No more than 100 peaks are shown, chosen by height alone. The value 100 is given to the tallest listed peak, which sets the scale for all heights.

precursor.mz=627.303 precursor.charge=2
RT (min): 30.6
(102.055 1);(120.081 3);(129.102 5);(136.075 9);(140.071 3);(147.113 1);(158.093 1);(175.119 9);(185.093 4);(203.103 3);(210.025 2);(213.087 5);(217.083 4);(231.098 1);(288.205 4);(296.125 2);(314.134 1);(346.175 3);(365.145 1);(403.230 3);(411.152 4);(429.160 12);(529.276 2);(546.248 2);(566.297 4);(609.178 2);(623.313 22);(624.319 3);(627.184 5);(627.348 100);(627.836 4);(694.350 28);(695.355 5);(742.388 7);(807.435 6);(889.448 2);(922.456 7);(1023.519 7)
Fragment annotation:
m/z 102.06: a1
m/z 136.08: imm(Y)
m/z 158.09: y1-NH3
m/z 175.12: y1
m/z 203.10: a2
m/z 213.09: b2-H2O
m/z 217.08: internal TD
m/z 231.10: b2
m/z 314.13: b3-H2O
m/z 403.23: y3
m/z 429.16: b4-H2O
m/z 566.30: y4
m/z 623.31: y5
m/z 624.32: y5 13C
m/z 694.35: y6
m/z 695.36: y6 13C
m/z 807.44: y7
m/z 922.46: y8
m/z 1023.52: y9
Leading candidate: ETTDLAGYVER, 0.99
Elemental formula: C53H84N14O21
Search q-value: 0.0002
Stretches of unproven order: E1-T2, V9-E10

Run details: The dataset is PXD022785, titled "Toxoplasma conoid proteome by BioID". The analysed material came from Toxoplasma gondii RH. Sample conditions: strain: RH Δku80 TATi; material: tachyzoites; treatment: biotin; dose: 150 µM; time: 24 h; medium: ED1 medium in human foreskin fibroblasts; extract: streptavidin pulldown. Digestion enzyme: trypsin. The peptides were measured on Q Exactive.